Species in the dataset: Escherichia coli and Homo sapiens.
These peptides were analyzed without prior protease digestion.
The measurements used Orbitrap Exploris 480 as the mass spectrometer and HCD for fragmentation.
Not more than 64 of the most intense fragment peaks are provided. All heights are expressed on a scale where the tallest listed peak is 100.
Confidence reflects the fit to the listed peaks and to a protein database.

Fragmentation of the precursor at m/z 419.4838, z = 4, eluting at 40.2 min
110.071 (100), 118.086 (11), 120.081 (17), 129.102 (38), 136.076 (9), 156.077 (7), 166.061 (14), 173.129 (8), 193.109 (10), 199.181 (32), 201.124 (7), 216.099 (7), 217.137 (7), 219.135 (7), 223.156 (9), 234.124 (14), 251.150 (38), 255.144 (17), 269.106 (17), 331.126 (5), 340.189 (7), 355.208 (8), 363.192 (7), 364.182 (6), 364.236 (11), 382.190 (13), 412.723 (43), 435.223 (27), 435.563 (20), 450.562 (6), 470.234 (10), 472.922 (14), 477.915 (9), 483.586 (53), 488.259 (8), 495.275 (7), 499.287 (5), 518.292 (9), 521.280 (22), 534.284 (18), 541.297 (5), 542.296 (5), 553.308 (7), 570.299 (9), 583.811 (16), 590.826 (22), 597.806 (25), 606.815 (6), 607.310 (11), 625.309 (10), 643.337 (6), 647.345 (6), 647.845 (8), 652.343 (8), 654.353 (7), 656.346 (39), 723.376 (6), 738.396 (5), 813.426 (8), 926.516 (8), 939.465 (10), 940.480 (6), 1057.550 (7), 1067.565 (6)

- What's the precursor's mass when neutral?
  The expression (m/z − 1.00728) × 4 evaluates to 1673.906 Da.

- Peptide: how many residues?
  Length: 14 residues.

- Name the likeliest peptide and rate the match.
  1) LLHMLKDDRLGQHV 0.99

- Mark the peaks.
  * 118.086 = y1
* 255.144 = y2
* 553.308 = y5
* 355.208 = y6^2+
* 412.723 = y7^2+
* 939.465 = y8
* 470.234 = y8^2+
* 1067.565 = y9
* 534.284 = y9^2+
* 590.826 = y10^2+
* 656.346 = y11^2+
* 483.586 = y12^3+
* 521.280 = y13^3+
* 364.236 = b3
* 495.275 = b4
* 647.345 = y11-H2O^2+
* 199.181 = a2
* 223.156 = LH-CO internal
* 251.150 = LH internal
* 269.106 = HM internal
* 382.190 = LHM internal
* 110.071 = immonium H
* 647.845 = y11-H2O^2+ 13C

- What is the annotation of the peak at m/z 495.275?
  Ion: b4. m/z: 495.275. Corresponds to the first 4 residues (LLHM), charge 1+.

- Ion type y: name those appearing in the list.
  y1, y2, y5, y6, y7, y8, y9, y10, y11, y12 and y13.